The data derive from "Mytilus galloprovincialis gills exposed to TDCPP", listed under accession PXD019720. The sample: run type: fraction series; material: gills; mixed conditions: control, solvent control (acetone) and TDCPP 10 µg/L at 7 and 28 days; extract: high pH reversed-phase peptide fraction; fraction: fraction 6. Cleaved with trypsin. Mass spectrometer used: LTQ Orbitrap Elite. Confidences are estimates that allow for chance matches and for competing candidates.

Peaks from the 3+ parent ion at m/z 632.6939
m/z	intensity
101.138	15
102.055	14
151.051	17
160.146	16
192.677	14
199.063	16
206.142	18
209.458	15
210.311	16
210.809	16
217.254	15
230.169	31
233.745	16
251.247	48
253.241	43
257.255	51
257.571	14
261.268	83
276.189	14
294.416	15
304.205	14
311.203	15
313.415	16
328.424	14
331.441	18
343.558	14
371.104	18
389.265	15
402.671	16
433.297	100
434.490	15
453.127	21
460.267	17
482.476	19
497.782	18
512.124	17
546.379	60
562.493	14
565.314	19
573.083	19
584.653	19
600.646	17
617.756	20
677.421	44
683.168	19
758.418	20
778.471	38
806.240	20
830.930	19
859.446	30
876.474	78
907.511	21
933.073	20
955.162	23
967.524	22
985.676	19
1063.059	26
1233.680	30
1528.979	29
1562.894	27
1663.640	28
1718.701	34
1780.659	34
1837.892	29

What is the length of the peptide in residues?
12 residues in total.

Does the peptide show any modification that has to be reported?
Yes (a TMT 6/10/11-plex tag on the N-terminus and a TMT 6/10/11-plex tag on K12).

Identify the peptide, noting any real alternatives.
[+229.1629]-RFLDDIETMIGK[+229.1629] 99%

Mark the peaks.
- E immonium, 102.055
- intact tag, 230.169
- y_2, 433.297
- y_3, 546.379
- y_4, 677.421
- y_5, 778.471
- b_5-NH3, 859.446
- b_5, 876.474
- y_6, 907.511